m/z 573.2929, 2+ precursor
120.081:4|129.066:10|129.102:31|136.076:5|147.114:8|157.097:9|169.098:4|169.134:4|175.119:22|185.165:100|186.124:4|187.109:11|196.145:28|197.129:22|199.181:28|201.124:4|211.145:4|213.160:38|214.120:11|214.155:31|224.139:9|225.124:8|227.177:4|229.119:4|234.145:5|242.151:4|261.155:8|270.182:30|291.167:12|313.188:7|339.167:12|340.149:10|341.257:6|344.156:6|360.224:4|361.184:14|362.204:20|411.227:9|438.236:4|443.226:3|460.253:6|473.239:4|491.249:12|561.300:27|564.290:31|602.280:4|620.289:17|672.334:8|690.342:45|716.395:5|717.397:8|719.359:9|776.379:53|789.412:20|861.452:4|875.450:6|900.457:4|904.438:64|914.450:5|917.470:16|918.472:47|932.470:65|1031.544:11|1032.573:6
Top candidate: QIDVETVGER (prob. 99%)
PTMs: none
Elemental formula: C47H80N14O19
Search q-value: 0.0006
Source protein: Actin-depolymerizing factor 1 (100101180, Q1HPP5)
Protein positions: 36-45
Protein's organism: Bombyx mori
Neutral mass: 1144.571 Da
Peak assignments: 175.119 = y1; 361.184 = y3; 460.253 = y4; 561.300 = y5; 690.342 = y6; 789.412 = y7; 904.438 = y8; 242.151 = b2; 344.156 = y3-NH3; 443.226 = y4-NH3; 672.334 = y6-H2O; 224.139 = b2-H2O; 225.124 = b2-NH3; 339.167 = b3-H2O; 340.149 = b3-NH3; 438.236 = b4-H2O; 214.155 = a2; 564.290 = precursor-H2O^2+
Probable co-eluting peptide: LVGVGVEEAGSK, 2+, precursor 572.81. Ions: 147.114 = y1; 213.160 = b2; 234.145 = y2; 270.182 = b3; 291.167 = y3; 362.204 = y4; 491.249 = y5; 620.289 = y6; 719.359 = y7; 776.379 = y8; 875.450 = y9; 932.470 = y10; 1031.544 = y11

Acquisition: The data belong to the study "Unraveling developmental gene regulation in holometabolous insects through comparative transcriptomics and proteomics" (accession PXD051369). The sample is from Bombyx mori. Recorded for this sample: material: whole animal; time: pupa, day 3 post-pupation; stage: pupa. Proteins were subjected to digestion with trypsin. Setup: Orbitrap Exploris 480, HCD.